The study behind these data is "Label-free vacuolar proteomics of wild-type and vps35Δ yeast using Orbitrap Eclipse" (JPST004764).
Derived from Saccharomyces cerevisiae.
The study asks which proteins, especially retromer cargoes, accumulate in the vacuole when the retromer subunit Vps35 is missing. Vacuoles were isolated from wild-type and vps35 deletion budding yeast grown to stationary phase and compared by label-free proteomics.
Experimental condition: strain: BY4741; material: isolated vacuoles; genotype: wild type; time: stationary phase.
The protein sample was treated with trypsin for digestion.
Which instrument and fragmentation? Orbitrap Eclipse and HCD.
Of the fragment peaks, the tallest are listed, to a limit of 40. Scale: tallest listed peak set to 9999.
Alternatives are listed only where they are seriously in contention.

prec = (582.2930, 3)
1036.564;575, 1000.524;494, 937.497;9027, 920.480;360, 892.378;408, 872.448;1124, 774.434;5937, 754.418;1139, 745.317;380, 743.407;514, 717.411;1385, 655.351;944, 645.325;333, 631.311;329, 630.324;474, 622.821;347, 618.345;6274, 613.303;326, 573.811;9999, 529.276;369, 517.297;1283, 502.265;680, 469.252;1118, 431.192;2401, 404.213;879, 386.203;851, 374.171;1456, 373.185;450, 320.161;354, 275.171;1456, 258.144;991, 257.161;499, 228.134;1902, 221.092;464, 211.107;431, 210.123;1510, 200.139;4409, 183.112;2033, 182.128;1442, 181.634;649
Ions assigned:
ion	m/z
y6	655.35
y7	754.42
y11 2+	622.82
b8	745.32
b9	892.38
a3	228.13
Putative peptide: APSSSAPM(+15.99)FVVGVNHTK - fair
Neutral mass: 1743.857 Da